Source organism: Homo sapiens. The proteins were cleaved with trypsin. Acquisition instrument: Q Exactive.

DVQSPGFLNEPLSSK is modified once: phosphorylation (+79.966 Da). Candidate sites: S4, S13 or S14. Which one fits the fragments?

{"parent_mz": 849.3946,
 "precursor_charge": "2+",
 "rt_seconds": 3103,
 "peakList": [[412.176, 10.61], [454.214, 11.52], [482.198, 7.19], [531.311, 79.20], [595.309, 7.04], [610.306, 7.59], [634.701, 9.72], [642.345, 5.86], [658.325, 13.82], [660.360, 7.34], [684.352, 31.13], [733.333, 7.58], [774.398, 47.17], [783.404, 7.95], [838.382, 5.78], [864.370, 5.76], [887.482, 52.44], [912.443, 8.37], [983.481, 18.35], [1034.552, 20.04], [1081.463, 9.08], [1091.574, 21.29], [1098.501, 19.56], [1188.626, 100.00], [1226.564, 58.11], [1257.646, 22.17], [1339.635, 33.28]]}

The observation of y5 at 531.311, y8 at 887.482 and y11 at 1188.626 is consistent with S4 and inconsistent with S13. Supporting ion data: y5 at 531.311, y8 at 887.482 and y11 at 1188.626. Fit: S4, not S14. Site: S4. Peptide: DVQS(+79.97)PGFLNEPLSSK.

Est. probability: 99%
Peak annotations: 1188.626: y11, 531.311: y5, 887.482: y8, 774.398: y7, 1257.646: y12-H3PO4, 1091.574: y10, 1034.552: y9, 733.333: y13-H2O++, 660.360: y6, 642.345: y6-H2O